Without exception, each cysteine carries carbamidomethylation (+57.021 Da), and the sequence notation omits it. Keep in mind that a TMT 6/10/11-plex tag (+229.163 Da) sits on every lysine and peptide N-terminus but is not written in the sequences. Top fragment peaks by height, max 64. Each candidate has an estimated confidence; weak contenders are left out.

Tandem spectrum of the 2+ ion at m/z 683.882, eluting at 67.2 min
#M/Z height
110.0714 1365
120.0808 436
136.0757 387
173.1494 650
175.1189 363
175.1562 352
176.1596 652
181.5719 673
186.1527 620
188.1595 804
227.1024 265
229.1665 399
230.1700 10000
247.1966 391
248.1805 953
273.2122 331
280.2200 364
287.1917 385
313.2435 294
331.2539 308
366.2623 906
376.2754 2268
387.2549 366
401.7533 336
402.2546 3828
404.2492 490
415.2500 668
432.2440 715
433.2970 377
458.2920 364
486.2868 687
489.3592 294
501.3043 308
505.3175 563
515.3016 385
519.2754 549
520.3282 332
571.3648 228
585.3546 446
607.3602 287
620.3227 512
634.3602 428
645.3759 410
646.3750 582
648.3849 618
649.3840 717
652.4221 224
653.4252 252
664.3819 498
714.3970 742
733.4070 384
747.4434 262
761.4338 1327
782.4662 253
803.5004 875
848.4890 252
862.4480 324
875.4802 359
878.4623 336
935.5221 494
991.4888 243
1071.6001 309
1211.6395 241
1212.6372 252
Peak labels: 230.1700 -> tag ion | 376.2754 -> y1+ | 404.2492 -> a1+ | 432.2440 -> b1+ | 505.3175 -> y2+ | 519.2754 -> b2+ | 620.3227 -> b3+ | 634.3602 -> y3+ | 733.4070 -> b4+ | 747.4434 -> y4+ | 848.4890 -> y5+ | 862.4480 -> b5+ | 935.5221 -> y6+ | 991.4888 -> b6+
Best candidate: W[Oxidation]STLEEK (confidence 90%)
Elemental formula: C56[13C]8H101N11[15N]2O19; Cleavages seen: 6 of 6; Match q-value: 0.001; Protein's organism: Mus musculus; Measured neutral mass: 1365.749 Da

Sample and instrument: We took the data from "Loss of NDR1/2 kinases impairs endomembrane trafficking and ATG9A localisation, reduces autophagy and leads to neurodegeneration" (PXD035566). The specimen is from Mus musculus. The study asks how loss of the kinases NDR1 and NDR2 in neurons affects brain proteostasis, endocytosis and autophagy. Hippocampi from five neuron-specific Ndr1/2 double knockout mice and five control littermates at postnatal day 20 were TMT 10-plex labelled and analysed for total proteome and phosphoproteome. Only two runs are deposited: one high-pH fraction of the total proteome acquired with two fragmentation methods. Recorded for this sample: strain: C57BL/6J background; material: hippocampus; time: postnatal day 20; extract: total proteome (phospho-enrichment flow-through), high-pH reversed-phase fraction; tmt mix: 5 control and 5 Ndr1/2 double knockout hippocampi; fraction: high-pH fraction 4. Peptides were produced with trypsin as the protease. Spectra were acquired by HCD fragmentation; the instrument was Orbitrap Eclipse.